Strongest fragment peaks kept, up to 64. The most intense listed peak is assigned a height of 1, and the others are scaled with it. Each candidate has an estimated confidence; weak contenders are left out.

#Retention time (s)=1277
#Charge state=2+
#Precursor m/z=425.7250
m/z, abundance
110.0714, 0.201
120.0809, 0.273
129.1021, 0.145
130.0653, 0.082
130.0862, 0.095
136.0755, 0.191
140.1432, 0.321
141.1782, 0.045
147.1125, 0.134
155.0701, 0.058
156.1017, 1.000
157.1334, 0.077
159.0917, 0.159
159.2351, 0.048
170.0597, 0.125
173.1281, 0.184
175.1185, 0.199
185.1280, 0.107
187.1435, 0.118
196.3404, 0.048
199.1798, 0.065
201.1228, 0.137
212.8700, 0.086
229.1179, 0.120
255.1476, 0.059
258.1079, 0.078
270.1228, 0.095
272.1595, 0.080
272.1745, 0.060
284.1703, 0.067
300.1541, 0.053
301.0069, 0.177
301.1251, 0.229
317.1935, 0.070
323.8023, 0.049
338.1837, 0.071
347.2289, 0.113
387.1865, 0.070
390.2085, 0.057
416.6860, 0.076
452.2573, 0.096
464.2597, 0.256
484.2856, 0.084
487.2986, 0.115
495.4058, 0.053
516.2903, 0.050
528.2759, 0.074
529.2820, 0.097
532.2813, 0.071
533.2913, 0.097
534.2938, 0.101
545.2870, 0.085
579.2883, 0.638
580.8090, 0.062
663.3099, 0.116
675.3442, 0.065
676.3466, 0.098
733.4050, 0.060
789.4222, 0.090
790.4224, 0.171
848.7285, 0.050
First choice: AK[Lactyl]DFAAR 0.90
Modified residues: lactylation on K2; Explained intensity: 21%; Bonds covered: 5 of 6; From protein: Trans-1,2-dihydrobenzene-1,2-diol dehydrogenase (LOC113202165, A0A6J1RT20); Position in protein: 42-48; Neutral mass: 849.435 Da; Residues the ladder does not order: none
Assignments: y5 = 579.2883; immonium F = 120.0809; y4 = 464.2597; y1 = 175.1185; b2 = 272.1595; y3 = 317.1935; b3 = 387.1865; y6++ = 390.2085

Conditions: The sample was taken from Frankliniella sp. BIOUG14947-G11. Recorded for this sample: material: whole insect; extract: anti-lactyllysine immunoaffinity enrichment. Protein digestion was performed with trypsin. MS/MS on Q Exactive HF, fragmentation by HCD.